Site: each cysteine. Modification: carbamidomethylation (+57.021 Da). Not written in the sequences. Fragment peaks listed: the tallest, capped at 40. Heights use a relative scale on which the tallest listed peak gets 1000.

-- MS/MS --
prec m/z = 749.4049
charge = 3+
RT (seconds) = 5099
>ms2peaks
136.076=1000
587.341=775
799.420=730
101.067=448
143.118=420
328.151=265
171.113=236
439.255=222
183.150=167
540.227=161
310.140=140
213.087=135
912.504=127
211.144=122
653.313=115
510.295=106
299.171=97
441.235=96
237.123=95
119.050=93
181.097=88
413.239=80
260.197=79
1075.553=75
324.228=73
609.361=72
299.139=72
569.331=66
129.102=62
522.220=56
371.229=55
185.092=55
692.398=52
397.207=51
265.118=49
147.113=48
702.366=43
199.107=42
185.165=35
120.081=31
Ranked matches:
  GIQPLLDAVTYYLPDPTEIK	fairly confident, 90%
Calculated mass: 2245.1882 Da
Error: +2.1 ppm
Matched intensity: 86%
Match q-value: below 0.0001
Neutral mass: 2245.193 Da
Stretches of unproven order: G1-I2, P4-Y12, P16-E18
Peaks accounted for: 129.102 [y1-H2O]; 136.076 [immonium Y]; 143.118 [a2]; 147.113 [y1]; 171.113 [b2]; 181.097 [int. PT-H2O]; 183.150 [int. PL-CO]; 185.092 [int. PD-CO]; 199.107 [int. PT]; 211.144 [int. PL]; 213.087 [int. PD]; 237.123 [int. TY-CO]; 260.197 [y2]; 265.118 [int. TY]; 299.171 [b3]; 310.140 [int. PDP]; 324.228 [int. PLL]; 328.151 [int. PTE]; 371.229 [y3-H2O]; 413.239 [int. LLDA]; 439.255 [int. PLLD]; 441.235 [int. PTEI]; 510.295 [int. PLLDA]; 540.227 [int. PDPTE]; 569.331 [y5-H2O]; 587.341 [y5]; 609.361 [int. PLLDAV]; 653.313 [int. PDPTEI]; 702.366 [y6]; 799.420 [y7]; 912.504 [y8]

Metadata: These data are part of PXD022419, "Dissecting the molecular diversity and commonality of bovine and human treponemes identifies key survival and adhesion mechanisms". Proteins were proteolysed with trypsin. The measurements were made on Q Exactive.